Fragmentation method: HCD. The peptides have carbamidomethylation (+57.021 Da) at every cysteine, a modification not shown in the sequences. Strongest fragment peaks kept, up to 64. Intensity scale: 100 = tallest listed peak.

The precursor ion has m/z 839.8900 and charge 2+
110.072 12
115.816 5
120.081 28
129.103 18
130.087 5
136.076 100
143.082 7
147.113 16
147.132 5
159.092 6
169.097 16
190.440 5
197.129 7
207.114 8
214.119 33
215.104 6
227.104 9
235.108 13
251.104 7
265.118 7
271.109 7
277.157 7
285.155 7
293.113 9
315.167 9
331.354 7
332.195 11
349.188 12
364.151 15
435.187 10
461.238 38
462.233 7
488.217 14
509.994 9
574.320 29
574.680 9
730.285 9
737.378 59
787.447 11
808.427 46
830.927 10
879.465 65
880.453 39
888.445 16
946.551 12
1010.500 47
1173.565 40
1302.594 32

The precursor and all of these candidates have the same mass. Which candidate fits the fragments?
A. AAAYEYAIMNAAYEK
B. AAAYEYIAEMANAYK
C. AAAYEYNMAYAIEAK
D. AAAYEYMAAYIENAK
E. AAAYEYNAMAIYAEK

The answer is D.

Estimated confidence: 99%
Fragment assignments: 129.103 y_1-18; 130.087 y_1-17; 136.076 Imm-Y; 143.082 b_2; 147.113 y_1; 207.114 int AY-28; 214.119 b_3; 235.108 int AY; 265.118 int YE-28; 277.157 int YI; 293.113 int YE; 315.167 y_3-17; 332.195 y_3; 364.151 int AYE; 435.187 int AAYE; 461.238 y_4; 488.217 b_5-18; 574.320 y_5; 737.378 y_6; 808.427 y_7; 879.465 y_8; 1010.500 y_9; 1173.565 y_10; 1302.594 y_11